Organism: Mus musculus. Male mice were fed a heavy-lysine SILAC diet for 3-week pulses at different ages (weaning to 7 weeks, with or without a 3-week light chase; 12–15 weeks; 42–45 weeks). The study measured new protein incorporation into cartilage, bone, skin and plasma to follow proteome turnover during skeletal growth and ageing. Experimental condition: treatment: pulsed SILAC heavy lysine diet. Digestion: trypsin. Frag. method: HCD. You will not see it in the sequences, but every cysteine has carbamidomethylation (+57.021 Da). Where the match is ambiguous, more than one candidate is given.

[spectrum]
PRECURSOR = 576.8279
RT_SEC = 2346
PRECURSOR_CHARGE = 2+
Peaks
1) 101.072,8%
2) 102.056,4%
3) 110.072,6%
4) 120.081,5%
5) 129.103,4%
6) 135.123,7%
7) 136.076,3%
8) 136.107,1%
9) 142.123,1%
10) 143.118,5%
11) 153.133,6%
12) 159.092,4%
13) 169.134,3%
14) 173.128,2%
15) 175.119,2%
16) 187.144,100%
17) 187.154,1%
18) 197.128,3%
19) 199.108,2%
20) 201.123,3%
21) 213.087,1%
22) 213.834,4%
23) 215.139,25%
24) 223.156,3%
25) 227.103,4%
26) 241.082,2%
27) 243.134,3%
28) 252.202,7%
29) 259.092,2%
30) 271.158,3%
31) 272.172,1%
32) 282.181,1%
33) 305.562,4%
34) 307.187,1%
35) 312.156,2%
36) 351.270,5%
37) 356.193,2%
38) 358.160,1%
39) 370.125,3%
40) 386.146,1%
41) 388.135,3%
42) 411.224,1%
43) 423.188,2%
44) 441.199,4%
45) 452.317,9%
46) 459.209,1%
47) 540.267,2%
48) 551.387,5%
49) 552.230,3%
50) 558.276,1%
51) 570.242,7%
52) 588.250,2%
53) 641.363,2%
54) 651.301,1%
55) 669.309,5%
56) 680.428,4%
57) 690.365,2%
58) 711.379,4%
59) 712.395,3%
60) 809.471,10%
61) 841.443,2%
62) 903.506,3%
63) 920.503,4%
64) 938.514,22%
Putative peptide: TLEEEVTVVK[Label:13C(6)], confident, 99%
PTMs: a heavy SILAC label on K10; Formula: C44[13C]6H87N11O19; Explained intensity: 66%; Backbone bonds with an ion: 8 of 9; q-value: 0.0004; Taxon: Mus musculus; Precursor neutral mass: 1151.641 Da; Order not fixed by the main ion series: T1-L2
Fragment assignments: 153.13 y1; 252.20 y2; 351.27 y3; 452.32 y4; 551.39 y5; 680.43 y6; 809.47 y7; 938.51 y8; 215.14 b2; 135.12 y1-H2O; 136.11 y1-NH3; 920.50 y8-H2O; 197.13 b2-H2O; 187.14 a2; 173.13 internal-VT-CO; 201.12 internal-VT; 241.08 internal-EE-H2O; 243.13 internal-LE; 259.09 internal-EE; 358.16 internal-EEV; 370.13 internal-EEE-H2O; 388.14 internal-EEE; 459.21 internal-EEVT; 102.06 immonium E